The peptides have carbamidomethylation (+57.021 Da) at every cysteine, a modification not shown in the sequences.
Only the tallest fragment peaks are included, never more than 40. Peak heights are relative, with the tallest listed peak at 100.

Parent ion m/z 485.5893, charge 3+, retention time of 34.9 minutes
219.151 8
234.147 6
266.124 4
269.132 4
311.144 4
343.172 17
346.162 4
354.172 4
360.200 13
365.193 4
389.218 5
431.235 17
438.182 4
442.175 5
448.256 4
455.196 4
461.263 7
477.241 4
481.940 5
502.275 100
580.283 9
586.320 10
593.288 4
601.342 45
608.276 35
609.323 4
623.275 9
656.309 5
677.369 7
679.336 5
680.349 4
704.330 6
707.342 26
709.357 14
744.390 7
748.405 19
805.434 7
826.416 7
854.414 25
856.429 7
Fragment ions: 266.124 [b3], 343.172 [y3-NH3], 354.172 [b8++], 360.200 [y3], 365.193 [b4], 389.218 [FVAA internal], 431.235 [y4], 477.241 [b10++], 502.275 [y5], 580.283 [a7], 601.342 [y6], 608.276 [b7], 707.342 [b8], 748.405 [y7], 826.416 [a9], 854.414 [b9]
Possible sequences:
#1 GHAVAN[Deamidated]GVFVAAANR | 0.95
Modified residues: deamidation on N6
Monoisotopic mass: 1453.7426 Da
Error: +2.4 ppm
Intensity explained: 69%
Bond coverage: 8 of 14
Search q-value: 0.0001
Measured neutral mass: 1453.746 Da
Residues whose order the peaks leave open: G1-A3, A5-G7, A13-R15

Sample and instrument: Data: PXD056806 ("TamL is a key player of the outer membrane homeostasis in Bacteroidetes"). Organism(s): Flavobacterium johnsoniae. Experimental condition: medium: CYE medium. The digestion used trypsin. Measurements were performed with timsTOF Pro as the instrument.